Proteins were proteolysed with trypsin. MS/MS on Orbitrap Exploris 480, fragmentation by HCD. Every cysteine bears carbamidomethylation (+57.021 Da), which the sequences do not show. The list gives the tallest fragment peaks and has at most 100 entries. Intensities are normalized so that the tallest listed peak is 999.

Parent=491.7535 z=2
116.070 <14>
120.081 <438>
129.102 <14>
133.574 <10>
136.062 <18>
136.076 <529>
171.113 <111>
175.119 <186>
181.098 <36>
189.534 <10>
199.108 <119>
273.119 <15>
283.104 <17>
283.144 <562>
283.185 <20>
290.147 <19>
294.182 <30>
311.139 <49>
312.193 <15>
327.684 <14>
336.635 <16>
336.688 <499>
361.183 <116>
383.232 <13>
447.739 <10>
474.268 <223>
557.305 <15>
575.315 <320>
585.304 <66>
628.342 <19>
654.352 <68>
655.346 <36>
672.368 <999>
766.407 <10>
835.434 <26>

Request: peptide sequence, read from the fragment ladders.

The precursor appears at m/z 491.7535 with charge 2+; its neutral mass is 981.492 Da.

Reading the y ions from the C-terminus, with water plus a proton (19.018) as the start:
y1 175.119: +156.101 = R
y2 290.147: +115.028 = D
y3 361.183: +71.036 = A
y4 474.268: +113.085 = L/I
y5 575.315: +101.047 = T
y6 672.368: +97.053 = P
y7 835.434: +163.066 = Y
Last y ion to whole peptide (MH+): 147.07 = F

The peptide assignment is FYPTIADR, for which the calculated mass is 981.492 Da. Telling L from I takes more than these masses.

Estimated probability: 0.99
Marked peaks:
  120.081 immonium F
  136.076 immonium Y
  171.113 PT-CO internal
  175.119 y1
  181.098 PT-H2O internal
  199.108 PT internal
  273.119 y2-NH3
  283.144 a2
  290.147 y2
  294.182 PTI-H2O internal
  311.139 b2
  312.193 PTI internal
  327.684 y6-H2O^2
  336.688 y6^2
  361.183 y3
  383.232 PTIA internal
  474.268 y4
  557.305 y5-H2O
  575.315 y5
  654.352 y6-H2O
  655.346 y6-NH3
  672.368 y6
  835.434 y7